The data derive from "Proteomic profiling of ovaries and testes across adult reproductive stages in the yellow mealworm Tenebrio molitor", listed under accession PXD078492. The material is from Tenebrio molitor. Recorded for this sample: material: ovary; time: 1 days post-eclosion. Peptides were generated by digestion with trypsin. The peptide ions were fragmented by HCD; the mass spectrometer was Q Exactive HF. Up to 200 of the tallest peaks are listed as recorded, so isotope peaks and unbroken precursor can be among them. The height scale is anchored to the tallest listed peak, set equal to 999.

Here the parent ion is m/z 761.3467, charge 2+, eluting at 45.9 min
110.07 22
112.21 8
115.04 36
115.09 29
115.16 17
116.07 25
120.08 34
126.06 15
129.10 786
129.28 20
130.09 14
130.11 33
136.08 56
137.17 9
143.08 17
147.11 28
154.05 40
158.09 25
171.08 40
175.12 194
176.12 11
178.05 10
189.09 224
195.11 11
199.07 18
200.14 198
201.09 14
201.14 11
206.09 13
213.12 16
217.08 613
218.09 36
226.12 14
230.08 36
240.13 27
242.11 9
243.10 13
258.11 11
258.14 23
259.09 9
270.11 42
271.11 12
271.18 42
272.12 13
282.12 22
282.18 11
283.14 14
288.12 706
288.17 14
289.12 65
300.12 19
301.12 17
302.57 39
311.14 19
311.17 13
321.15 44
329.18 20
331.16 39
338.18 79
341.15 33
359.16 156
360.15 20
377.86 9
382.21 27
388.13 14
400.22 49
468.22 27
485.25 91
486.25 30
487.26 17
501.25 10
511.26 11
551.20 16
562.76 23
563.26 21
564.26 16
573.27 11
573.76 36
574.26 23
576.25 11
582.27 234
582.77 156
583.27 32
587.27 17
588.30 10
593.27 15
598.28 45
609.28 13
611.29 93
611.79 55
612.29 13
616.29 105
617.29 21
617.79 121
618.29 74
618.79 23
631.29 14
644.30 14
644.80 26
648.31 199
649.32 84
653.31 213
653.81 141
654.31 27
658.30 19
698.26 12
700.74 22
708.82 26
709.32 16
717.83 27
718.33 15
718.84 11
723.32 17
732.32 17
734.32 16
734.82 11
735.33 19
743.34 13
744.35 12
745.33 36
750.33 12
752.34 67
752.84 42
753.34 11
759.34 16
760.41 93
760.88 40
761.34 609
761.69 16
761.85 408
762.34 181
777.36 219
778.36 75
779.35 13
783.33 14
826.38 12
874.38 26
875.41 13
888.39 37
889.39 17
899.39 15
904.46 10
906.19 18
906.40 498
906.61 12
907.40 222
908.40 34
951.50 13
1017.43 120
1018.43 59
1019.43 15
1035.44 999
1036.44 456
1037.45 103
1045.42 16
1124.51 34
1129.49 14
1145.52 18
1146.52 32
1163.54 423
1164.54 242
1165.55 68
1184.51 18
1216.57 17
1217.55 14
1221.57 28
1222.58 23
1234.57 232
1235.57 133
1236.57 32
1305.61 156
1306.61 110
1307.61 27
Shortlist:
1) SEAAKEEEYFYR	secure
Molecular formula: C68H96N16O24 | Mass error: +0.3 ppm | Intensity explained: 73% | Bond coverage: 11 of 11 | Protein: ATP synthase F1 subunit epsilon (GEV33_005520, A0A8J6HNN0) | Position in protein: 32-43 | Taxon: Tenebrio molitor | Order not fixed by the main ion series: none
Explained peaks: 175.12 = y1+; 338.18 = y2+; 485.25 = y3+; 648.31 = y4+; 777.36 = y5+; 906.40 = y6+; 1035.44 = y7+; 1163.54 = y8+; 582.27 = y8++; 1234.57 = y9+; 617.79 = y9++; 1305.61 = y10+; 653.31 = y10++; 717.83 = y11++; 217.08 = b2+; 288.12 = b3+; 359.16 = b4+; 616.29 = b6+; 745.33 = b7+; 874.38 = b8+; 1184.51 = b10+; 158.09 = y1-NH3+; 321.15 = y2-NH3+; 468.22 = y3-NH3+; 631.29 = y4-NH3+; 888.39 = y6-H2O+; 1017.43 = y7-H2O+; 1145.52 = y8-H2O+; 1146.52 = y8-NH3+; 573.27 = y8-H2O++; 573.76 = y8-NH3++; 1216.57 = y9-H2O+; 1217.55 = y9-NH3+; 609.28 = y9-NH3++; 644.30 = y10-H2O++; 708.82 = y11-H2O++; 199.07 = b2-H2O+; 270.11 = b3-H2O+; 341.15 = b4-H2O+; 598.28 = b6-H2O+; 189.09 = a2+; 331.16 = a4+; 752.34 = parent-H2O++; 115.09 = internal-AA-CO; 143.08 = internal-AA; 200.14 = internal-AK; 201.09 = internal-EA; 240.13 = internal-KE-H2O; 258.14 = internal-KE; 259.09 = internal-EE; 271.18 = internal-AAK; 272.12 = internal-EAA; 311.17 = internal-AKE-H2O; 329.18 = internal-AKE; 388.13 = internal-EEE; 400.22 = internal-EAAK; 551.20 = internal-EEEY; 120.08 = immonium F; 136.08 = immonium Y; 176.12 = y1+ 13C; 201.14 = internal-AK 13C; 218.09 = b2+ 13C; 271.11 = b3-H2O+ 13C; 289.12 = b3+ 13C; 360.15 = b4+ 13C; 486.25 = y3+ 13C; 487.26 = y3+ 13C2; 574.26 = y8-NH3++ 13C; 582.77 = y8++ 13C; 583.27 = y8++ 13C2; 617.29 = b6+ 13C; 618.29 = y9++ 13C; 618.79 = y9++ 13C2; 649.32 = y4+ 13C; 653.81 = y10++ 13C; 654.31 = y10++ 13C2; 709.32 = y11-H2O++ 13C; 718.33 = y11++ 13C; 718.84 = y11++ 13C2; 752.84 = parent-H2O++ 13C; 753.34 = parent-H2O++ 13C2; 778.36 = y5+ 13C; 889.39 = y6-H2O+ 13C; 907.40 = y6+ 13C; 908.40 = y6+ 13C2; 1018.43 = y7-H2O+ 13C; 1036.44 = y7+ 13C; 1037.45 = y7+ 13C2; 1164.54 = y8+ 13C; 1165.55 = y8+ 13C2; 1235.57 = y9+ 13C; 1236.57 = y9+ 13C2; 1306.61 = y10+ 13C; 1307.61 = y10+ 13C2